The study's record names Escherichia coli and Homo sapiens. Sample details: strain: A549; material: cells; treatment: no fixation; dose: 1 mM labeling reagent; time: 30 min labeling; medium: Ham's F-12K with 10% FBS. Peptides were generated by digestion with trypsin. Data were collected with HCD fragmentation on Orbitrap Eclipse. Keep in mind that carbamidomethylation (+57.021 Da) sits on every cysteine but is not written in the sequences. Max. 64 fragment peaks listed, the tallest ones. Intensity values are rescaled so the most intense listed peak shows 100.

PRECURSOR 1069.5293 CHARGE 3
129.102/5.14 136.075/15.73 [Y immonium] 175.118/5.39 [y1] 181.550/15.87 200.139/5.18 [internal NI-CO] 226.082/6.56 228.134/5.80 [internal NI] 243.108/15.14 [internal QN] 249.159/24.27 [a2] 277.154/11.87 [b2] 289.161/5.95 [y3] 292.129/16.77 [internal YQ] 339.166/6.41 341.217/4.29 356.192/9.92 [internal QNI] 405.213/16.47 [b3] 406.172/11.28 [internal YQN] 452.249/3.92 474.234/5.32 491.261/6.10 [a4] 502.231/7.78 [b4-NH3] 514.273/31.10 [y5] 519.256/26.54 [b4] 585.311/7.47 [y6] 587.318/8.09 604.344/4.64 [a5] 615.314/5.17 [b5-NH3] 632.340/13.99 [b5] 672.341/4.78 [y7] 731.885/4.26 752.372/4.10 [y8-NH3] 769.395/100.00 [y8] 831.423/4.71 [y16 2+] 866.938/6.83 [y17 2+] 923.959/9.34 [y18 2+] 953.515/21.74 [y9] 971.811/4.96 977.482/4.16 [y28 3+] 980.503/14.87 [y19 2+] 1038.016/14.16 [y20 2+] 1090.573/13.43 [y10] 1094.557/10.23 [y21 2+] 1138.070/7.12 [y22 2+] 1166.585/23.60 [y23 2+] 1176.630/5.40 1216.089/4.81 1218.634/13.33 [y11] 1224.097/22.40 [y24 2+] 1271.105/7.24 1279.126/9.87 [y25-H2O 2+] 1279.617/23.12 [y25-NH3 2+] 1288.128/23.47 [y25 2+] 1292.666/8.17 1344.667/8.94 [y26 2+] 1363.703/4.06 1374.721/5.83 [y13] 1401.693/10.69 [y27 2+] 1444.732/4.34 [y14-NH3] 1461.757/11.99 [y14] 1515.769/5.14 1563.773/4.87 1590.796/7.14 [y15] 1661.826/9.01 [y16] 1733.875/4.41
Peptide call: IYQNIQDGSLDLNAAESGVQHK(+56.03)PSAPQGGR
Confidence in the match: probable, 90%
Modifications: propionylation on K22
Precursor mass error: -2.9 ppm
Share of listed intensity explained: 85%
Bond coverage: 25 of 29
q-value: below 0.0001
Source protein: Ras-related protein Rab-14 (RAB14, P61106)
Location: 172-201
Species: Homo sapiens
Measured neutral mass: 3205.566 Da
Order not shown by the fragments: I1-Y2, G18-V19, P26-Q27